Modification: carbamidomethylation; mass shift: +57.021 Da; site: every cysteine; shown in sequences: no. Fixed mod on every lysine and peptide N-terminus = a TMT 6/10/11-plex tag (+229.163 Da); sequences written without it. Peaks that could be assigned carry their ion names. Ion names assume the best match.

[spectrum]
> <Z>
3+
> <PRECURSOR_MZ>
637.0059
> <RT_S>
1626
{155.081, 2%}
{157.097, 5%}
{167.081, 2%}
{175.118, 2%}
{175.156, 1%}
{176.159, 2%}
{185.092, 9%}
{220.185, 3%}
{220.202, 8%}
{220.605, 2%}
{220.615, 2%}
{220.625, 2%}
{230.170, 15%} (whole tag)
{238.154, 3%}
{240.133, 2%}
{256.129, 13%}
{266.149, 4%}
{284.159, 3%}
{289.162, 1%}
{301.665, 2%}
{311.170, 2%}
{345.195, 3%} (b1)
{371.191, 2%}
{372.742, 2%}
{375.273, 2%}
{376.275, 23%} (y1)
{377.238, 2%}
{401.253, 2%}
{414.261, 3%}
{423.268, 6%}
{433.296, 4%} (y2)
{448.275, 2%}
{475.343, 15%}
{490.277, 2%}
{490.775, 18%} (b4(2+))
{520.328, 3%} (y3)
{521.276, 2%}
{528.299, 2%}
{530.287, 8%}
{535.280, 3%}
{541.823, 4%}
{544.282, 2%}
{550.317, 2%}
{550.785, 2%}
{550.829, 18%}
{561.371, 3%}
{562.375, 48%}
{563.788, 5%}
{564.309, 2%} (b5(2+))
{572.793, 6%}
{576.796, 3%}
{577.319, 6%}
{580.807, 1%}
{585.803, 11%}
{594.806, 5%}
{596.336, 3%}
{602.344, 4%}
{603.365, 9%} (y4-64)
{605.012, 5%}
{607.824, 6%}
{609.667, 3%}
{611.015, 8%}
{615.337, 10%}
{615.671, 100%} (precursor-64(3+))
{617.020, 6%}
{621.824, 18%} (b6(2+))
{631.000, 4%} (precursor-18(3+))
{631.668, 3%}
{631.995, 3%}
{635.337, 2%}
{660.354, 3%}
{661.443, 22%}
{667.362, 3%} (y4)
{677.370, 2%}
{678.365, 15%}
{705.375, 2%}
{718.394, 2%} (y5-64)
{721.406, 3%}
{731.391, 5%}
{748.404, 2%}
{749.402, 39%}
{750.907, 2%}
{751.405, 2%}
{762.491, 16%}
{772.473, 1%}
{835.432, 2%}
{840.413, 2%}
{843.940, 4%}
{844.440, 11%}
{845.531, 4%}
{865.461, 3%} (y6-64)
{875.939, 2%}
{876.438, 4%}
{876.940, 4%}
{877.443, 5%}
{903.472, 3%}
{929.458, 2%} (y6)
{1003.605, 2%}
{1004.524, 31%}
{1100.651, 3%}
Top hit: DYKDFDM(+15.99)SGK [90%]
Elemental formula: C76[13C]12H136N15[15N]3O26S | Error: +2.7 ppm | Explained intensity: 30% | Backbone bonds with an ion: 7 of 9 | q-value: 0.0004 | Species: Oceanidesulfovibrio marinus | Observed mass: 1907.996 Da | Order taken from the database: Y2-D4

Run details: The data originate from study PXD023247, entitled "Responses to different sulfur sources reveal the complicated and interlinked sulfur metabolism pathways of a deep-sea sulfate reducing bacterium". The sample is from Oceanidesulfovibrio marinus. Experimental condition: run type: fraction series; strain: CS1; material: cells. Protease for the digest: trypsin. Mass spectrometer: Q Exactive Plus. Fragmentation method: HCD.